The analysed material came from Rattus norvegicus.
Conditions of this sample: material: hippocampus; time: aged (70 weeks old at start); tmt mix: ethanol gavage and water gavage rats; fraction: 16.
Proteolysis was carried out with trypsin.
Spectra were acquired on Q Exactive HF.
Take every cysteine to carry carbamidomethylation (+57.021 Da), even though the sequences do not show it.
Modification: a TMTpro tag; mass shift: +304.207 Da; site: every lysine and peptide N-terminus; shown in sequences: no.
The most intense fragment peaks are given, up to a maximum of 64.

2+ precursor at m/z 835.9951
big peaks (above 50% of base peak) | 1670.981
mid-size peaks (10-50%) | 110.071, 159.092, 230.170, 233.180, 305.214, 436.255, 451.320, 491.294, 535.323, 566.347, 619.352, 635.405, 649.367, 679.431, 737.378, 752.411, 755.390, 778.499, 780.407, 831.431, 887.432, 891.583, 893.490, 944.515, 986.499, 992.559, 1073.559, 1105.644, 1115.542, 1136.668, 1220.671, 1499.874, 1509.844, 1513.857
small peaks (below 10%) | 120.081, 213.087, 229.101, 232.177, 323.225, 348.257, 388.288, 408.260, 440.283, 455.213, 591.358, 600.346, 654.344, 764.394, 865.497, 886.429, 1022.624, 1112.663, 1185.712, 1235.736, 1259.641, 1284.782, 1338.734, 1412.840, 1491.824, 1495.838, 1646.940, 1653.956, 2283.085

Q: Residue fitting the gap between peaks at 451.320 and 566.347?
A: The gap amounts to 115.027; the matching residue is aspartate (D) at residue mass 115.027.

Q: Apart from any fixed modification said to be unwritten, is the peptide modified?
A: The answer is no.

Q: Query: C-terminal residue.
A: Residue: lysine (K).

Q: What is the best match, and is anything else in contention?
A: MVNMIVLDK
Certainty: 99%

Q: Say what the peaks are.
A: 1670.981 is precursor | 893.490 is b5 | 780.407 is b4 | 451.320 is y1 | 992.559 is b6 | 436.255 is b1 | 778.499 is y4 | 679.431 is y3 | 649.367 is b3 | 305.214 is intact tag | 566.347 is y2 | 535.323 is b2 | 1220.671 is b8 | 1105.644 is b7 | 1136.668 is y7 | 891.583 is y5 | 752.411 is a4 | 865.497 is a5 | 408.260 is a1 | 1235.736 is y8 | 1022.624 is y6

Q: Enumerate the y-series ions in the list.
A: y1, y2, y3, y4, y5, y6, y7 and y8.

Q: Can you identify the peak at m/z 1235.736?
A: m/z 1235.736 is identified as y8, representing the last 8 residues (VNMIVLDK), charge 1+.

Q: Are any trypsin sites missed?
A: None present.